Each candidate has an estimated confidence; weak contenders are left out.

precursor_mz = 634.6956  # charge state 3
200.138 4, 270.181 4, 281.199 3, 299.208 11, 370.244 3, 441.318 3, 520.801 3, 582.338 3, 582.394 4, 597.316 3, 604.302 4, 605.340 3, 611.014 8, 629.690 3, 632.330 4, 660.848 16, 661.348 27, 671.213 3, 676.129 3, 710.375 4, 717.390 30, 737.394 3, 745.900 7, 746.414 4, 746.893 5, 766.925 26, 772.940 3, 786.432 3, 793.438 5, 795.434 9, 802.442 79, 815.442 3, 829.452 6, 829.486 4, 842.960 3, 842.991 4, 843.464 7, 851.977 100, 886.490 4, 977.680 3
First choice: AKGLLVWNRTQGFWLI (confidence 90%)
Modifications: none; Formula: C92H140N24O20; Theoretical neutral mass: 1901.0676 Da; Precursor mass error: -1.4 ppm; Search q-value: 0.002; From protein: Deoxyribonuclease-2-beta (Dnase2b, Q9QY48); Protein positions: 122-137; Neutral mass: 1901.065 Da
Matched peaks:
- b(2), 200.138
- internal KGL, 299.208
- b(4), 370.244
- b(6), 582.394
- y(15)^3+, 611.014
- y(10)^2+, 660.848
- y(11)^2+, 710.375
- y(12)^2+, 766.925
- b(14)^2+, 829.452
- y(14)-18^2+, 842.960
- y(14)-17^2+, 843.464
- y(14)^2+, 851.977

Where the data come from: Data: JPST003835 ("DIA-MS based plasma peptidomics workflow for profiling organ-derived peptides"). This sample is of Mus musculus origin. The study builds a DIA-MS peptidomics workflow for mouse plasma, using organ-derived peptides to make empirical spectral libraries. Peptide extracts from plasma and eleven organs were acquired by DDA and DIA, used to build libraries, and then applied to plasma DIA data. Experimental condition: material: cerebellum; extract: endogenous peptide extract. Proteolytic digestion was not part of the sample preparation. Spectra were acquired on timsTOF HT.